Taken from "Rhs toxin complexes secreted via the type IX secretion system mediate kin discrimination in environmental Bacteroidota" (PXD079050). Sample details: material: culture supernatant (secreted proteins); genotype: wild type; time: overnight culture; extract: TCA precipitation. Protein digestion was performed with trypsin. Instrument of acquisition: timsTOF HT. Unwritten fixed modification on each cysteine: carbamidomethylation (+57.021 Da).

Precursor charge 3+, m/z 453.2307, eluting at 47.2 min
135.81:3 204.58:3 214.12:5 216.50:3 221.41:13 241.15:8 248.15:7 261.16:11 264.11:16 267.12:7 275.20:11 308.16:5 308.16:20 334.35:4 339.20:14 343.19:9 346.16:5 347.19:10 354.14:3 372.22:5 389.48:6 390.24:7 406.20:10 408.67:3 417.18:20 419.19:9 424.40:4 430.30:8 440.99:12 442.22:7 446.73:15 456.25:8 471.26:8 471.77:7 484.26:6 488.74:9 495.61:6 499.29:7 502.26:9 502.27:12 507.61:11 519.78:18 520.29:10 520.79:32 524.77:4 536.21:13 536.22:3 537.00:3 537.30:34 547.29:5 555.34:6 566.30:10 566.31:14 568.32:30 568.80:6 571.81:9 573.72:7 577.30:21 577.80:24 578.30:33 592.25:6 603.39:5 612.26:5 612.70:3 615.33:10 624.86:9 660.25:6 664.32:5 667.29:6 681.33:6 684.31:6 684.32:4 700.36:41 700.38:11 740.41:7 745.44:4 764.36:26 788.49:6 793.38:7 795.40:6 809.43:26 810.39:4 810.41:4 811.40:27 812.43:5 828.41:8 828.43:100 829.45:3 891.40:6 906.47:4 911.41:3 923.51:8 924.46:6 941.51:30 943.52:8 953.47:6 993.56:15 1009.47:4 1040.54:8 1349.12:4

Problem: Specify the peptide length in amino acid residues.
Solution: Peptide length = 11 residues.

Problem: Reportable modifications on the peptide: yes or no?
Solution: No, none to report.

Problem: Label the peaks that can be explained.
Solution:
ion	m/z
internal PLQ	339.20
y3-H2O	372.22
y3	390.24
y6-NH3++	406.20
b4	417.18
y7++	471.26
internal PLQY	502.27
y8++	519.78
y4	537.30
y9++	577.30
y5	700.36
internal PLQYFD	764.36
y6-H2O	810.41
y6-NH3	811.40
y6	828.43
y7-H2O	923.51
y7	941.51

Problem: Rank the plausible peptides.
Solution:
  GFDPLQYFDKK, 0.99

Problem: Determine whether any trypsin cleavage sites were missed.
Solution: After K10; 1 in total.

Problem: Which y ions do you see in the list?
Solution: y3, y4, y5, y6, y7, y8 and y9.